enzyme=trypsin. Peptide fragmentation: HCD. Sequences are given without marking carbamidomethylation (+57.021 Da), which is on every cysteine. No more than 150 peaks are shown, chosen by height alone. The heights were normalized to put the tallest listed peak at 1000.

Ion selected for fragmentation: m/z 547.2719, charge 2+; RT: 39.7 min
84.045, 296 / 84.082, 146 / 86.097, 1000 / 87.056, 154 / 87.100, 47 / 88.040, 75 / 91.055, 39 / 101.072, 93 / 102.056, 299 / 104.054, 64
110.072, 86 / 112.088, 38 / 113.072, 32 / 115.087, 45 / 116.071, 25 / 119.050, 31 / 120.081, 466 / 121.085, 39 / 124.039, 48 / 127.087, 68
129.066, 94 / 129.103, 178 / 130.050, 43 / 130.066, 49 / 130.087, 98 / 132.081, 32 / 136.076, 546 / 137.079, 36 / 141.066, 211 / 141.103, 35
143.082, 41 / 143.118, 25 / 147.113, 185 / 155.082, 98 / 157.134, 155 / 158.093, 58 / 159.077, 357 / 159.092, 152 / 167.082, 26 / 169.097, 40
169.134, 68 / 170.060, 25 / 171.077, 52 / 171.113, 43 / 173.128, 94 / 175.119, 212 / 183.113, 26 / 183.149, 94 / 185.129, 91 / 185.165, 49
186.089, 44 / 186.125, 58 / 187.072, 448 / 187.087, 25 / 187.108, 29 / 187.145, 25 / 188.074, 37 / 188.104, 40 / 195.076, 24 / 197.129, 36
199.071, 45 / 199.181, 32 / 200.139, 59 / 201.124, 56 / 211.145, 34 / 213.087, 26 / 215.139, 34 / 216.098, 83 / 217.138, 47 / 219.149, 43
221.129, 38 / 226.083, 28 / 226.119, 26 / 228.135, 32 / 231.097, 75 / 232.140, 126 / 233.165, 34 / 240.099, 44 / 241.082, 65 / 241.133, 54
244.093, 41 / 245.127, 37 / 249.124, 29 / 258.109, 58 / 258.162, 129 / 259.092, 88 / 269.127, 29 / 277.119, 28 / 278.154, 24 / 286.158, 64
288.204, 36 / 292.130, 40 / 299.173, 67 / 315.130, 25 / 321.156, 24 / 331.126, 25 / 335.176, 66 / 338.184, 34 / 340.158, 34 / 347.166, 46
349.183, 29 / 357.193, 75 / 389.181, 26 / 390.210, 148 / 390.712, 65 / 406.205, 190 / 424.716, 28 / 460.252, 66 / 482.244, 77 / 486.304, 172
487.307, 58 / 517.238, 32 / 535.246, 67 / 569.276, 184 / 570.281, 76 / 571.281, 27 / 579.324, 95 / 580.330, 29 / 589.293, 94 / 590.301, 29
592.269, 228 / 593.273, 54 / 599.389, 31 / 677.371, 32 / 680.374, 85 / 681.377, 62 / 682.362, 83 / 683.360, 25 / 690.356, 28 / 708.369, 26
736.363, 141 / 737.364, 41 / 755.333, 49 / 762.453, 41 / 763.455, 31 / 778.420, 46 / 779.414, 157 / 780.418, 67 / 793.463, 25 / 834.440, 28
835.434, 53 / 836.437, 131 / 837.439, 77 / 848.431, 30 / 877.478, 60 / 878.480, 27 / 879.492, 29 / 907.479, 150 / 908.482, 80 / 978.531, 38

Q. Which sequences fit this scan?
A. GEAGPISFGMK [99%]

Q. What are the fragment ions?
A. 84.05 immonium E-H2O, 84.08 immonium K-NH3, 86.10 immonium L/I, 87.10 immonium L/I 13C, 102.06 immonium E, 104.05 immonium M, 120.08 immonium F, 121.09 immonium F 13C, 129.10 y1-H2O, 130.09 y1-NH3, 147.11 y1, 159.08 a2, 187.07 b2, 226.12 AGP internal, 240.10 b3-H2O, 258.11 b3, 278.15 y2, 292.13 SFG internal, 315.13 b4, 335.18 y3, 390.21 y7^2, 390.71 y7^2 13C, 482.24 y4, 569.28 y5, 570.28 y5 13C, 571.28 y5 13C2, 682.36 y6, 683.36 y6 13C, 779.41 y7, 780.42 y7 13C, 836.44 y8, 837.44 y8 13C, 907.48 y9, 908.48 y9 13C
Another precursor seems to contribute: NTDYIPTLR, charge 2, m/z 546.79; its peaks: 175.12 y1, 216.10 b2, 288.20 y2, 331.13 b3, 486.30 y4, 599.39 y5, 762.45 y6, 877.48 y7, 978.53 y8